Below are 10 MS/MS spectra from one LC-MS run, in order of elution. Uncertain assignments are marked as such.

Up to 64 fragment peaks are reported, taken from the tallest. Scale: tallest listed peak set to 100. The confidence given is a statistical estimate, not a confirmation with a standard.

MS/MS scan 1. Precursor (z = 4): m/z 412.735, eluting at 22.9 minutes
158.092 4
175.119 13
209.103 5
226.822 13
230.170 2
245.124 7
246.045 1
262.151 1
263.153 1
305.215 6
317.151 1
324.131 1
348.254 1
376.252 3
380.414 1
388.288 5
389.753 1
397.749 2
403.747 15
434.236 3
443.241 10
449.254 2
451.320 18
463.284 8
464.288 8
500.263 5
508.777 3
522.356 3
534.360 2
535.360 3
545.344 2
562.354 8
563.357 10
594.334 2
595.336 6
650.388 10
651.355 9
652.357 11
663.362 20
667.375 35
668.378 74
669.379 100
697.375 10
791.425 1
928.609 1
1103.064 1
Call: not identified

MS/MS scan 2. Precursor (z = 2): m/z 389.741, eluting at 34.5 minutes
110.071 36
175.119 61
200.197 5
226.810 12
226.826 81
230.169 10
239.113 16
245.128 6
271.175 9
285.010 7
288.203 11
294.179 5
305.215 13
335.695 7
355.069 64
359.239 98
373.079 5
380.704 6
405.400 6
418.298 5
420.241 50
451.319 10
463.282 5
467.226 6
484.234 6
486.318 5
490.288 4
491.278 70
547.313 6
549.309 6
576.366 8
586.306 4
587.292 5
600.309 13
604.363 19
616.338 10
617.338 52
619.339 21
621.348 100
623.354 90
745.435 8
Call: unassigned

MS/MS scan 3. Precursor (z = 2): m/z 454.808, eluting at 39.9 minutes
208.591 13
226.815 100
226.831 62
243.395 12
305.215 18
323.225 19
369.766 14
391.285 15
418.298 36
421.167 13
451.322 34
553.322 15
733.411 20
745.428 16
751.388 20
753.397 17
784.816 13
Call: unknown

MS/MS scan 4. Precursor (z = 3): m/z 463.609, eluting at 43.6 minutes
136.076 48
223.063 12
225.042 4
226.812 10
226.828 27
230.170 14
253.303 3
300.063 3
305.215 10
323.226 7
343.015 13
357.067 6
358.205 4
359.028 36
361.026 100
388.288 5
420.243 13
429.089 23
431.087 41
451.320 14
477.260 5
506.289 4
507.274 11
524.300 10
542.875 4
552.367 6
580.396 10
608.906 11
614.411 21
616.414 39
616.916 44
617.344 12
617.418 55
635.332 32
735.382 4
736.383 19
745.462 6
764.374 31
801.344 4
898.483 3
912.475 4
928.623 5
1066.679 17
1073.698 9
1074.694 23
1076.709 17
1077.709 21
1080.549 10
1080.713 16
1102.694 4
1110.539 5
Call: no peptide assigned

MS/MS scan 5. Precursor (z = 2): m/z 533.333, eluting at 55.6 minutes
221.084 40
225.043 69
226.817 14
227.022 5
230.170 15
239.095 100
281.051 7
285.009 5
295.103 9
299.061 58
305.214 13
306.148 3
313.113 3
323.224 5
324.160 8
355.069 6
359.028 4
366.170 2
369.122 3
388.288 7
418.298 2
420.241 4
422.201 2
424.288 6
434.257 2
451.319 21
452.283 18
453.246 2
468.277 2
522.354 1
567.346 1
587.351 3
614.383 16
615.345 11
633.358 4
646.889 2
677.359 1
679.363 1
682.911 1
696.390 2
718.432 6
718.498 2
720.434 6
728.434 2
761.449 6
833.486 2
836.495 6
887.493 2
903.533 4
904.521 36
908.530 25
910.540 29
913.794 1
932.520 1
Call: no reliable match

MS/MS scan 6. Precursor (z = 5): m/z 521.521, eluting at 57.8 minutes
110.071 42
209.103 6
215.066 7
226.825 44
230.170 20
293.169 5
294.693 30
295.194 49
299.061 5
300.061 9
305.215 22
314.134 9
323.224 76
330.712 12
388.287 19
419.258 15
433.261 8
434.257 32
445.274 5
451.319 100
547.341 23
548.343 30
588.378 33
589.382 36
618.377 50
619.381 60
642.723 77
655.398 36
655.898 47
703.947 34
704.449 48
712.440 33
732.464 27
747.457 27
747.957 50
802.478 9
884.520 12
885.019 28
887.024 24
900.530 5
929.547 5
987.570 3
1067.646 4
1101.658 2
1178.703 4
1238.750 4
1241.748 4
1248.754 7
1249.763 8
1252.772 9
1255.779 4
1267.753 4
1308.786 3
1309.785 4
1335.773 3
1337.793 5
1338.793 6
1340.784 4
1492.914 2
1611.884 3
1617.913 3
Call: unidentified

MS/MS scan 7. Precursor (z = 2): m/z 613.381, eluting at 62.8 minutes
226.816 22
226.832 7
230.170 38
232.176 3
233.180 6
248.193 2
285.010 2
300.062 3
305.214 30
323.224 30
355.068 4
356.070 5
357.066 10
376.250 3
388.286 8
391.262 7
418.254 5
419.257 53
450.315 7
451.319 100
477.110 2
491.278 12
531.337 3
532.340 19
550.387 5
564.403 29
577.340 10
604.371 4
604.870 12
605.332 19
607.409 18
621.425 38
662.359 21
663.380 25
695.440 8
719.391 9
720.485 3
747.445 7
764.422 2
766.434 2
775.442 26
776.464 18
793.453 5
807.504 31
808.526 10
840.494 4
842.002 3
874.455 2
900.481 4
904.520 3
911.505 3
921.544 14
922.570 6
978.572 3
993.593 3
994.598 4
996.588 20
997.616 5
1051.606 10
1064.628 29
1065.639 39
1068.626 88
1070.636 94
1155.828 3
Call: unidentified

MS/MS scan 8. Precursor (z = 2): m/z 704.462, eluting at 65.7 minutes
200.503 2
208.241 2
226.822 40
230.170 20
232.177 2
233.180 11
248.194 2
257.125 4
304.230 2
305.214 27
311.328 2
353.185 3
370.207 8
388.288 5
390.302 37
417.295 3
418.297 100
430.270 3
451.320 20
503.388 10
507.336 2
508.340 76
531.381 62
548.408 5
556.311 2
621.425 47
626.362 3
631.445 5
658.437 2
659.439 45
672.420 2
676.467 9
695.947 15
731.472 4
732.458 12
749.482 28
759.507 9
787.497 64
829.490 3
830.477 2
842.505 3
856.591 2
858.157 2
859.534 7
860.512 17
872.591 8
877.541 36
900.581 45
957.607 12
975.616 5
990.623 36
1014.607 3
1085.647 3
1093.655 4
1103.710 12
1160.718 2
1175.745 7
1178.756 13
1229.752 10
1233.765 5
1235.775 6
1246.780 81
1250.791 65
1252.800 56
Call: (tmtpro)-LIQQIGK(tmtpro) (95%)
Explained peaks: 418.297 (b1), 508.340 (y2), 787.497 (b4), 531.381 (b2), 621.425 (y3), 900.581 (b5), 659.439 (b3), 390.302 (a1), 990.623 (y6), 877.541 (y5), 749.482 (y4), 305.214 (cleaved tag), 451.320 (y1), 860.512 (y5-NH3), 695.947 (precursor-NH3++), 957.607 (b6), 732.458 (y4-NH3), 503.388 (a2), 759.507 (a4), 872.591 (a5), 370.207 (IQQ internal), 631.445 (a3), 731.472 (y4-H2O), 257.125 (QQ internal)

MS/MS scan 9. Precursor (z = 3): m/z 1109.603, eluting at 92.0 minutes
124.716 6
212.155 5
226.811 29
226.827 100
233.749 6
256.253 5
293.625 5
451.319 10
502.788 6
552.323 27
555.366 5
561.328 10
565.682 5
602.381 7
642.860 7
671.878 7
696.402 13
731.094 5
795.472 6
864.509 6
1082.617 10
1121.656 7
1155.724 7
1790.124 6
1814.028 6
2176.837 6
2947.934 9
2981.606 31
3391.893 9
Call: (tmtpro)-SPIYVGTVYGITTVSDSSISSLVNMK(tmtpro) (90%)
Explained peaks: 696.402 (y3), 1082.617 (y7), 451.319 (y1), 602.381 (b3), 1121.656 (b8), 795.472 (y4), 864.509 (b5)

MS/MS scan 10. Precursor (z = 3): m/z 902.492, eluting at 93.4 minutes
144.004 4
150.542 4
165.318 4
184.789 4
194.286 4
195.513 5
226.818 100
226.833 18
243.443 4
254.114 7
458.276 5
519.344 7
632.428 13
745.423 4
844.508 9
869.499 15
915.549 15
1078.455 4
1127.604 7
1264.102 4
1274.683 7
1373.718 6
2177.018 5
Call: (tmtpro)-LTLPDAPSSFVFQEPNLLAWR (90%)
Explained peaks: 915.549 (b6), 869.499 (y7), 632.428 (b3), 844.508 (b5), 519.344 (b2)

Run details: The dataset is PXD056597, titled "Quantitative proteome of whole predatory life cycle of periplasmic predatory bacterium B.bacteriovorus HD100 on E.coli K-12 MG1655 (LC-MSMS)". Source organism: Bdellovibrio bacteriovorus HD100. The sample: strain: HD100 and K-12 MG1655; material: cell pellet; genotype: wild type; medium: Ca/HEPES buffer. Enzyme used for proteolysis: trypsin. The instrument was Orbitrap Fusion Lumos.